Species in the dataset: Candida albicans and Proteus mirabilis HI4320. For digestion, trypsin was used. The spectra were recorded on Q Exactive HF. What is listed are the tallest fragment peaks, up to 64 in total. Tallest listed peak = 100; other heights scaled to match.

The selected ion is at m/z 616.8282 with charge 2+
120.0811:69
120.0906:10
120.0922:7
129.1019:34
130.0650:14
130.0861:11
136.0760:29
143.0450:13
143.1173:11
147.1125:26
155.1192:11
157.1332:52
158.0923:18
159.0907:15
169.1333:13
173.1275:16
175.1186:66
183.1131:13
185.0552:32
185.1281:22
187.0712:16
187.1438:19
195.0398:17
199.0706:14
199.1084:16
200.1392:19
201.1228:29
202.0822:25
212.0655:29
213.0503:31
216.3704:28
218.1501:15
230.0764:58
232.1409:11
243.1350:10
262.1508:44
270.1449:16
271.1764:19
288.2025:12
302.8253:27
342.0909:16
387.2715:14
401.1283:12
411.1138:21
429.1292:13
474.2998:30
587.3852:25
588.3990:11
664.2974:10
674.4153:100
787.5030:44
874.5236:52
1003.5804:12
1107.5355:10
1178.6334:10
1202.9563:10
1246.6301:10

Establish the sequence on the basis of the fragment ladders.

Converting the precursor at m/z 616.8282 (2+) to neutral mass gives 1231.642 Da.

We read the y series from the C-terminus, starting from water plus a proton (19.018):
y1 175.1186: +156.1008 = R
y2 288.2025: +113.0839 = L/I
y3 387.2715: +99.0690 = V
y4 474.2998: +87.0283 = S
y5 587.3852: +113.0854 = L/I
y6 674.4153: +87.0301 = S
y7 787.5030: +113.0877 = L/I
y8 874.5236: +87.0206 = S
y9 1003.5804: +129.0568 = E
End of the y ladder to MH+: 229.07 = a gap that may be D + N (this step gives no order)

The steps fix (229.07 Da)ESLSLSVLR, where a mass stands for residues that they leave open. Each L may be isoleucine.

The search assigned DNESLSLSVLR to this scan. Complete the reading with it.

DN weighs 229.070, for the gap of 229.07.
Its calculated mass is 1231.641 Da, and the precursor gives 1231.642.

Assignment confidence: 99%
What each peak is: 158.0923 [y1-17] | 173.1275 [int SL-28] | 175.1186 [y1] | 183.1131 [int SL-18] | 201.1228 [int SL] | 202.0822 [a2] | 212.0655 [b2-18] | 213.0503 [b2-17] | 230.0764 [b2] | 271.1764 [y2-17] | 288.2025 [y2] | 342.0909 [b3-17] | 387.2715 [y3] | 429.1292 [b4-17] | 474.2998 [y4] | 587.3852 [y5] | 674.4153 [y6] | 787.5030 [y7] | 874.5236 [y8] | 1003.5804 [y9]